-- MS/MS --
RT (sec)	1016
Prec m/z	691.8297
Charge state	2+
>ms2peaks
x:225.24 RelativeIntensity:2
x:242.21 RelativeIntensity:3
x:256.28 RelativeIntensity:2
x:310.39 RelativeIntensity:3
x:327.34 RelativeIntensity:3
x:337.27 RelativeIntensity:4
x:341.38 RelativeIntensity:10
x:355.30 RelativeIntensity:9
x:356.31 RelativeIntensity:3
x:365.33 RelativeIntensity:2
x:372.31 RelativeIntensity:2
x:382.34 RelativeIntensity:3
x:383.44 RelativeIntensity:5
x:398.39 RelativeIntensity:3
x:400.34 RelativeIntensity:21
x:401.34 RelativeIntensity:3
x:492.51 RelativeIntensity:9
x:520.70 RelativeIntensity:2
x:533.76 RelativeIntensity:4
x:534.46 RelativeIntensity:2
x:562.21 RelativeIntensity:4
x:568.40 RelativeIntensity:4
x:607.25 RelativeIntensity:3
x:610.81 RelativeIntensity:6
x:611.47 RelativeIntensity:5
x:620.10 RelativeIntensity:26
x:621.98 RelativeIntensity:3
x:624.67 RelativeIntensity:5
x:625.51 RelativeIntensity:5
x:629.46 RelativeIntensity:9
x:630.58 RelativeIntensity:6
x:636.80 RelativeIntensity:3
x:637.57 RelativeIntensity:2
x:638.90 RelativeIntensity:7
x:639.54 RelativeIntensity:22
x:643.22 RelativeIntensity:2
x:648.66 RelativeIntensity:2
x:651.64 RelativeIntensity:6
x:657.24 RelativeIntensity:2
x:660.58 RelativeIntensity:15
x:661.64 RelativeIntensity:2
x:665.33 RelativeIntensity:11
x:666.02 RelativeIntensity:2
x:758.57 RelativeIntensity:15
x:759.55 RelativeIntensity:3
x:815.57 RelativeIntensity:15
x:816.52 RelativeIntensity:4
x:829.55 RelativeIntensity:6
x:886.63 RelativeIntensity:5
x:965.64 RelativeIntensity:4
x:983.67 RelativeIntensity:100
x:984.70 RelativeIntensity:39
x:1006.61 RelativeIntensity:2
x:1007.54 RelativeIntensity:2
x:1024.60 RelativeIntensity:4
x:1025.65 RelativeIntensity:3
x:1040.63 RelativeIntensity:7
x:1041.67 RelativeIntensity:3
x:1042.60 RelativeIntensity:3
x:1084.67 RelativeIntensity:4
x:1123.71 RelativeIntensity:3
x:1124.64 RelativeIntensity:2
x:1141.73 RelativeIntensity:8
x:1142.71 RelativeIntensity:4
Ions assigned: y11 983.67; y11 isotope 984.70; y14^2+ 620.10; b4 400.34; y9 815.57; y8 758.57; y3 341.38; y7 629.46; y11^2+ 492.51; y13 1141.73; y10 886.63; y7-H2O 611.47; b6 568.40; y12 1084.67; y11-H2O 965.64; y13 isotope 1142.71; b12-H2O 1024.60; y9 isotope 816.52; b4-H2O 382.34; b12 1042.60; b2 242.21; b12-H2O isotope 1025.65; b4 isotope 401.34; y8 isotope 759.55; y13-H2O 1123.71; a4 372.31
Ranked matches:
#1 (+57.02)-SPGTPAGEGSGSPPK (prob. 70%)
Precursor neutral mass: 1381.645 Da

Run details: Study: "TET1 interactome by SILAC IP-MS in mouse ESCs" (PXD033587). Source species: Mus musculus. Recorded for this sample: material: embryonic stem cells; silac mix: empty vector IP (light) vs Tet1 FLAG IP (heavy). Protease: trypsin. For these measurements the instrument was LTQ Orbitrap Velos and fragmentation was done by CID. Fragment tolerance: 0.5 m/z.